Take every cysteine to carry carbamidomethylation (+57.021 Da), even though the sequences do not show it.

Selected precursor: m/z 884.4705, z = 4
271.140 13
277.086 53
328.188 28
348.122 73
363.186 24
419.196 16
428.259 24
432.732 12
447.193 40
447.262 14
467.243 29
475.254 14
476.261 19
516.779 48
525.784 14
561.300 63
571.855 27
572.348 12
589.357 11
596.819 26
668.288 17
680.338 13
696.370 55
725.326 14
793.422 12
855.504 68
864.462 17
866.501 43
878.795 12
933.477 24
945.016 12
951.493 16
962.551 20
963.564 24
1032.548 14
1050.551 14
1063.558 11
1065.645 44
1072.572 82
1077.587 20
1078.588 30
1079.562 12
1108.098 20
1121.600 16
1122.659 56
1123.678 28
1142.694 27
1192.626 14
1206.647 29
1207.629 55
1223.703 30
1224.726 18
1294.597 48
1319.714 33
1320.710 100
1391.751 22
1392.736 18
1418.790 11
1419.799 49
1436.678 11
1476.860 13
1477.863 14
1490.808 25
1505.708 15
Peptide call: HQTIAELASVAAQAPASPDAEGPVTGPLPLTQIQR - 0.90
Mass error: +1.4 ppm | Share of listed intensity explained: 53% | Bonds covered: 15 of 34 | Precursor neutral mass: 3533.853 Da | Residues the ladder does not order: H1-E6, P15-S17, P18-E21, G22-V24, P27-L28, P29-R35
Assigned peaks:
  271.140 internal-AAQ
  428.259 y7²⁺
  432.732 b8²⁺
  467.243 b9-H2O²⁺
  516.779 b10-H2O²⁺
  525.784 b10²⁺
  561.300 b11²⁺
  596.819 b12²⁺
  680.338 b6
  696.370 b14²⁺
  793.422 b7
  855.504 y7
  864.462 b8
  933.477 b9-H2O
  945.016 y18²⁺
  951.493 b9
  1032.548 b10-H2O
  1050.551 b10
  1063.558 y21-H2O²⁺
  1065.645 y9
  1072.572 y21²⁺
  1108.098 y22²⁺
  1121.600 b11
  1122.659 y10
  1192.626 b12
  1207.629 y24²⁺
  1223.703 y11
  1320.710 b13
  1391.751 b14
  1476.860 y14
  1477.863 y14 isotope

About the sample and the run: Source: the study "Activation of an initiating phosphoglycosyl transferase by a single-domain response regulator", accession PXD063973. The sample is from Myxococcus xanthus DK 1622. Sample details: strain: DK1622 background; material: cells. Cleavage enzyme: trypsin. Data were collected with HCD fragmentation on Orbitrap Exploris 480.